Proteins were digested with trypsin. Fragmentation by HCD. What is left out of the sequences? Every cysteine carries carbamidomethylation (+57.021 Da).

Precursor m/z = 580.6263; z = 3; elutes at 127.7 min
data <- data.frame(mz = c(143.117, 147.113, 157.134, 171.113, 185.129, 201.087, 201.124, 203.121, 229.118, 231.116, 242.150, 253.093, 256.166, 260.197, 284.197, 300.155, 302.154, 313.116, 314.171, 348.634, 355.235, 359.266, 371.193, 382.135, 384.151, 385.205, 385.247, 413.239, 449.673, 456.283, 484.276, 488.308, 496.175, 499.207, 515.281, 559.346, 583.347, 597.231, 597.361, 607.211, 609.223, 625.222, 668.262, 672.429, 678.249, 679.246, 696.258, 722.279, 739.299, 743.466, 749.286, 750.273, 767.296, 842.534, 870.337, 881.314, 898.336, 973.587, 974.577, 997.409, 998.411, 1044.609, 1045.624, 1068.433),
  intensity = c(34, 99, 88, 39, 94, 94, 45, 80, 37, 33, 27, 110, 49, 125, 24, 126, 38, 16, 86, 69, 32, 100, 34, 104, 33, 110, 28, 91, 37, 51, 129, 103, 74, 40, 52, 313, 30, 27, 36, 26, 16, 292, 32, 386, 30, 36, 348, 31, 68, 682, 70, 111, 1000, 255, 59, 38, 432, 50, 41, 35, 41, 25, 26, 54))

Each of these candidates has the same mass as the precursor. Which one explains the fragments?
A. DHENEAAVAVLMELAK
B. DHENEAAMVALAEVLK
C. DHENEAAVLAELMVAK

Answer B: DHENEAAMVALAEVLK.

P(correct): 99%
Explained peaks: 143.117 = VA-CO internal, 147.113 = y1, 157.134 = AL-CO internal, 171.113 = VA internal, 185.129 = AL internal, 201.087 = EA internal, 201.124 = EV-CO internal, 203.121 = MV-CO internal, 229.118 = EV internal, 231.116 = MV internal, 253.093 = b2, 256.166 = ALA internal, 260.197 = y2, 284.197 = VAL internal, 300.155 = AEV internal, 302.154 = AMV internal, 313.116 = b5(2+), 314.171 = LAE internal, 348.634 = b6(2+), 355.235 = VALA internal, 359.266 = y3, 382.135 = b3, 384.151 = b7(2+), 413.239 = LAEV internal, 449.673 = b8(2+), 488.308 = y4, 496.175 = b4, 499.207 = b9(2+), 559.346 = y5, 597.231 = a5, 607.211 = b5-H2O, 625.222 = b5, 668.262 = a6, 672.429 = y6, 678.249 = b6-H2O, 696.258 = b6, 739.299 = a7, 743.466 = y7, 749.286 = b7-H2O, 750.273 = b7-NH3, 767.296 = b7, 842.534 = y8, 870.337 = a8, 881.314 = b8-NH3, 898.336 = b8, 997.409 = b9, 998.411 = b9 M+1, 1044.609 = y10, 1068.433 = b10